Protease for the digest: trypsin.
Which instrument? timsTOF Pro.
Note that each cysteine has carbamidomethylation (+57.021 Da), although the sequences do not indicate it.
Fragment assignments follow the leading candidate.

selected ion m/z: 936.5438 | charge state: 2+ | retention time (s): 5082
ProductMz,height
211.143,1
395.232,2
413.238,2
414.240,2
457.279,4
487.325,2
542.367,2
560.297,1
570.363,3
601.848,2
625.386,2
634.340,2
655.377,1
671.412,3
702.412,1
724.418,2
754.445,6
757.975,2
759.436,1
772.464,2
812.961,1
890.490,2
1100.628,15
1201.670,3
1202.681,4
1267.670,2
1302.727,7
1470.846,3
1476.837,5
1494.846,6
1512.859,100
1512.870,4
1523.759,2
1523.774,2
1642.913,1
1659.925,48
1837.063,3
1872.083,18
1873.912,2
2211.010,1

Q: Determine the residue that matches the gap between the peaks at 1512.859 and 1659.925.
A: Difference 147.066, in line with phenylalanine (F) (residue mass 147.068).

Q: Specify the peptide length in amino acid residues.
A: The peptide is 17 residues long.

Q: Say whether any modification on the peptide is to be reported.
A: No reportable modification.

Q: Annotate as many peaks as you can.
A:
211.143 → internal-PI
413.238 → internal-PITT
457.279 → b4
487.325 → y4
542.367 → a5
570.363 → b5
671.412 → b6
702.412 → y6
754.445 → b7-H2O
772.464 → b7
890.490 → y8
1100.628 → y10
1201.670 → y11
1202.681 → y11 iso1
1302.727 → y12
1494.846 → y14-H2O
1512.859 → y14
1642.913 → y15-NH3
1659.925 → y15
1872.083 → prec

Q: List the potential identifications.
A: VLFPITTPLTSSQLQVK
How sure: 99%
Other possibilities: none in contention

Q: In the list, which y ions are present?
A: y4, y6, y8, y10, y11, y12, y14 and y15.

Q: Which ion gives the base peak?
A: m/z 1512.859 is assigned as y14, that is, the last 14 residues (PITTPLTSSQLQVK), charge 1+.

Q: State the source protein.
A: Zona pellucida protein AX 2 (A0A8C2DRA0, Cyprinus carpio), residues 356 to 372; number of other genes with the same peptide: 6.

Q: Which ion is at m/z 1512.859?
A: m/z 1512.859, ion y14, the last 14 residues (PITTPLTSSQLQVK), charge 1+.